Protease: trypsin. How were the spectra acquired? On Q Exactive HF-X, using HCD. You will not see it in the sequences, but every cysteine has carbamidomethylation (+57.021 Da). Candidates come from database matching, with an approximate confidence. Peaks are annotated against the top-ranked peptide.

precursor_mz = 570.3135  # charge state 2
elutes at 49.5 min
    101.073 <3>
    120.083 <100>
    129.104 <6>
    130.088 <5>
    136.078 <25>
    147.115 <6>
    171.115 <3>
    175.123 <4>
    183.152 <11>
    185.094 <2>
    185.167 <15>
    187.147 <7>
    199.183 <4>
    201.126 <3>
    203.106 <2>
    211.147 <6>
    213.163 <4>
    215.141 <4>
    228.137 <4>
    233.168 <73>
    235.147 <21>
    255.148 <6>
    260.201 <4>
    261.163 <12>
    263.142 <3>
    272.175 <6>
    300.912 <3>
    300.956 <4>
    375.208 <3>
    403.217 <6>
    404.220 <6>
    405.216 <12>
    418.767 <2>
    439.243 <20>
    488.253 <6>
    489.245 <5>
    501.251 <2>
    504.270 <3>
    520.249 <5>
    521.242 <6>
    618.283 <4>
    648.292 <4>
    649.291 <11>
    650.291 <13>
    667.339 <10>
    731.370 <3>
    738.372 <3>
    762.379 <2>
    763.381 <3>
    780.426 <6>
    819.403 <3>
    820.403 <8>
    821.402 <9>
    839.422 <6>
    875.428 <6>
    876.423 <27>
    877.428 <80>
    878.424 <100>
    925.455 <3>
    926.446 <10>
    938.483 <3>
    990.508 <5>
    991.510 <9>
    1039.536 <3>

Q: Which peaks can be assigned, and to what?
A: 136.078 Imm-Y; 235.147 a2+; 439.243 y7++; 667.339 y5+; 129.104 y1-H2O+; 780.426 y6+; 147.115 y1+; 130.088 y1-NH3+; 260.201 y2+; 263.142 b2+; 504.270 y4+

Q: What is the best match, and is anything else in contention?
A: VYPLYDELK
Confidence in the match: secure